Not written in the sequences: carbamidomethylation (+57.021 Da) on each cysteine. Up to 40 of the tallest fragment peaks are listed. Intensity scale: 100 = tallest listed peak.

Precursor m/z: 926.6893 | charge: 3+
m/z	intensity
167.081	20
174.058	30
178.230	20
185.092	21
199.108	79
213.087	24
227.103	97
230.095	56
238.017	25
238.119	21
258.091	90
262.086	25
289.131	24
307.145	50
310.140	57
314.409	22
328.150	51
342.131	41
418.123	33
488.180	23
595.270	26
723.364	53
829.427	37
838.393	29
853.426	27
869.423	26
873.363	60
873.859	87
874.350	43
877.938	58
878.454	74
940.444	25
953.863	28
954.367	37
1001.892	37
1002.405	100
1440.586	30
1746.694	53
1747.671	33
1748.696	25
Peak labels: 307.145 = y2 | 595.270 = y4 | 723.364 = y5 | 838.393 = y6 | 873.363 = y15(2+) | 1001.892 = y17(2+) | 174.058 = b1 | 289.131 = y2-18 | 873.859 = y15(2+) M+1
What it could be:
1) [Acetyl]-MDPETCPCPTGGSCTCSDKCKCK, probability 0.90
PTMs: acetylation on the N-terminus; Formula: C105H172N32O42S7; Precursor error: +3.9 ppm; Bonds covered: 7 of 22; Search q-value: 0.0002; From protein: Metallothionein-3 (Mt3, P28184); Residues the ladder does not order: D2-C6, P7-C8, P9-S17, C20-K21, C22-K23

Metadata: The analysed material came from Mus musculus. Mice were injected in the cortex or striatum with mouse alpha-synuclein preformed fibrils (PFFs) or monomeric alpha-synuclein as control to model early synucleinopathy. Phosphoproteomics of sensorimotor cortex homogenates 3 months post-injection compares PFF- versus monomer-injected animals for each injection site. Sample conditions: strain: C57; material: sensorimotor cortex homogenate; treatment: monomeric alpha-synuclein (control); time: 3 months post-injection; extract: phosphopeptide enrichment (PolyMAC). Proteins were subjected to digestion with trypsin. MS/MS on Orbitrap Fusion Lumos, fragmentation by HCD.